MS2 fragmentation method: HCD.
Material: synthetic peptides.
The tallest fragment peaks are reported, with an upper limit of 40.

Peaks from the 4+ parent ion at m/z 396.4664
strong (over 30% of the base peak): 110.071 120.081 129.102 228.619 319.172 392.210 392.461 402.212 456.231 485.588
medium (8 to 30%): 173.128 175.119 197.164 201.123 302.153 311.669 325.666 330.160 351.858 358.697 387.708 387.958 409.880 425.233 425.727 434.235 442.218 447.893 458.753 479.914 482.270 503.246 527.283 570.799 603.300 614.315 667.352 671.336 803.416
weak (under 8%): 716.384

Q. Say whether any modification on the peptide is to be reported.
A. No modification to report.

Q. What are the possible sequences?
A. KLNSSHLSLFHGSR
Match probability: 99%

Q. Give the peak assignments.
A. 110.071 = Imm-H, 120.081 = Imm-F, 173.128 = int(LS-28), 175.119 = y(1), 201.123 = int(LS), 228.619 = y(4)^2, 302.153 = y(5)^2, 319.172 = y(3), 325.666 = b(6)-17^2, 351.858 = y(9)^3, 358.697 = y(6)^2, 392.210 = precursor-17^4, 392.461 = precursor-17^4+i, 402.212 = y(7)^2, 409.880 = y(11)^3, 425.233 = b(8)-18^2, 425.727 = b(8)-17^2, 434.235 = b(8)^2, 447.893 = y(12)^3, 456.231 = y(4), 458.753 = y(8)^2, 482.270 = b(9)-17^2, 485.588 = y(13)^3, 527.283 = y(9)^2, 570.799 = y(10)^2, 603.300 = y(5), 614.315 = y(11)^2, 667.352 = b(6), 671.336 = y(12)^2, 716.384 = y(6), 803.416 = y(7)

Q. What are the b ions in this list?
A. b6 and b8.